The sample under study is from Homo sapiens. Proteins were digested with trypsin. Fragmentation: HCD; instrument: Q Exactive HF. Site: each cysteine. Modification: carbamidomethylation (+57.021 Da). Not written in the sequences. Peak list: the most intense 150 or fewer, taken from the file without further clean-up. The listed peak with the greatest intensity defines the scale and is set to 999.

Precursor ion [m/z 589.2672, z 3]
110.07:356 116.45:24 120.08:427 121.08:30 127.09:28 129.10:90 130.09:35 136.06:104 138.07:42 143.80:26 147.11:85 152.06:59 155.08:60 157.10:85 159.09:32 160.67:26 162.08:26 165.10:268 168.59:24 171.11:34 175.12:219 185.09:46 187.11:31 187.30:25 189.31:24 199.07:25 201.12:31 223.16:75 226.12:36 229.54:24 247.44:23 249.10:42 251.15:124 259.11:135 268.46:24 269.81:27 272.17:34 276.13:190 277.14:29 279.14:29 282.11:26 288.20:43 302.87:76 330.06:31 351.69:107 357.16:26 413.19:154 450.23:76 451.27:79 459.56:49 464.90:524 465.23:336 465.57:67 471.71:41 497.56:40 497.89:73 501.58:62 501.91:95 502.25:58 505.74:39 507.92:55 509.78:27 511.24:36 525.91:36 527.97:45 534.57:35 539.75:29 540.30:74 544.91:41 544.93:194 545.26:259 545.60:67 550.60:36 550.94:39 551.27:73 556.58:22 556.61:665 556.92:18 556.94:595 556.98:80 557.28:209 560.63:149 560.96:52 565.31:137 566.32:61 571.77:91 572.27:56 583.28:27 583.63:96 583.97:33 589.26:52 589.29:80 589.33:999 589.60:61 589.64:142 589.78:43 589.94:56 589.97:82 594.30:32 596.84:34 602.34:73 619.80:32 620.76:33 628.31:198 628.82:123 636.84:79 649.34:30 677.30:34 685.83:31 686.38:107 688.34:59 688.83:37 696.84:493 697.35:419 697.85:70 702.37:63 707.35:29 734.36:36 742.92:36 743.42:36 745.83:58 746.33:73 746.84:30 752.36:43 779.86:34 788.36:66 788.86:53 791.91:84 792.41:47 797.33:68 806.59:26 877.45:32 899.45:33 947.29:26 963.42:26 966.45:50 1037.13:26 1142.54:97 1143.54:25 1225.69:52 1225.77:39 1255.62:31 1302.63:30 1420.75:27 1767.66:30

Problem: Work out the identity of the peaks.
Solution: 110.07: Imm-H, 120.08: Imm-F, 121.08: Imm-F M+1, 175.12: y1, 223.16: int. HL-CO, 251.15: int. HL, 259.11: b2-NH3, 276.13: b2, 277.14: b2 M+1, 288.20: y2, 351.69: y5++, 413.19: b3, 450.23: y7-H3PO4++, 451.27: y3, 497.56: y11+++, 556.61: precursor-H3PO4+++, 556.94: precursor-H3PO4+++ M+1, 557.28: precursor-H3PO4+++ M+2, 565.31: y4, 566.32: y4 M+1, 571.77: y9-H3PO4++, 572.27: y9-H3PO4++ M+1, 589.26: precursor+++, 589.60: precursor+++ M+1, 589.94: precursor+++ M+2, 620.76: y9++, 628.31: y10-H3PO4++, 628.82: y10-H3PO4++ M+1, 677.30: y10++, 696.84: y11-H3PO4++, 697.35: y11-H3PO4++ M+1, 697.85: y11-H3PO4++ M+2, 702.37: y5, 745.83: y11++, 746.33: y11++ M+1, 746.84: y11++ M+2, 899.45: y7-H3PO4, 966.45: b8-H3PO4, 1142.54: y9-H3PO4, 1143.54: y9-H3PO4 M+1, 1255.62: y10-H3PO4

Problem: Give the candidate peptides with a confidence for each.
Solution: FQHLNES[Phospho]QHNYLR
Probability: 0.99